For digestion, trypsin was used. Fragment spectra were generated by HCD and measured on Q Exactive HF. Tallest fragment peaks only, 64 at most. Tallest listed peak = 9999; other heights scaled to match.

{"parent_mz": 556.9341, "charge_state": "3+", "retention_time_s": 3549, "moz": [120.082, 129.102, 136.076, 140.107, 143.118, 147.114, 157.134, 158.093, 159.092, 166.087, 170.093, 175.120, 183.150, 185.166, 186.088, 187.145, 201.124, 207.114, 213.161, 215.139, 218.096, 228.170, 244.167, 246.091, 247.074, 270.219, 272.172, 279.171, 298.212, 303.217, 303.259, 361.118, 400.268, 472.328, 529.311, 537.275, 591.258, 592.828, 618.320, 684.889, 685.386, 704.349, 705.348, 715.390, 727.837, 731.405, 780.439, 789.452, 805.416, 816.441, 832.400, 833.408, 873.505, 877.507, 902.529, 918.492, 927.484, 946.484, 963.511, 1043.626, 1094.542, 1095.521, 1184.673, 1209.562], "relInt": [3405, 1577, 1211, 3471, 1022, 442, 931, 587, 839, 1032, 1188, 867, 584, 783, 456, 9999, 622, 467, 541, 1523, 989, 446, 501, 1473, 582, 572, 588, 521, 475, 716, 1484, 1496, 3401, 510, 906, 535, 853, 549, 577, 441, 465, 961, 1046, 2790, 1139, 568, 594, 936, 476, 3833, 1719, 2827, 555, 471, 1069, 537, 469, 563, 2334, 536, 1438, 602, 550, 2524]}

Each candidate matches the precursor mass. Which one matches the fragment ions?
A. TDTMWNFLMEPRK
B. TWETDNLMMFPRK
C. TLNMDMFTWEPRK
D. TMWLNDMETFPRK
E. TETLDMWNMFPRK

Candidate C, TLNMDMFTWEPRK. Matched fragment ions of the b and y series: 4 for A, 3 for B, 11 for C, 3 for D and 3 for E.

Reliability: very strong, 99%
Fragment annotation: [(147.114, "y1"), (303.217, "y2"), (400.268, "y3"), (529.311, "y4"), (715.390, "y5"), (816.441, "y6"), (963.511, "y7"), (1094.542, "y8"), (1209.562, "y9"), (727.837, "y11^2"), (215.139, "b2"), (129.102, "y1-18"), (946.484, "y7-17"), (187.145, "a2"), (218.096, "internal NM-28"), (246.091, "internal NM"), (247.074, "internal MD"), (361.118, "internal NMD"), (120.082, "imm(F)"), (159.092, "imm(W)")]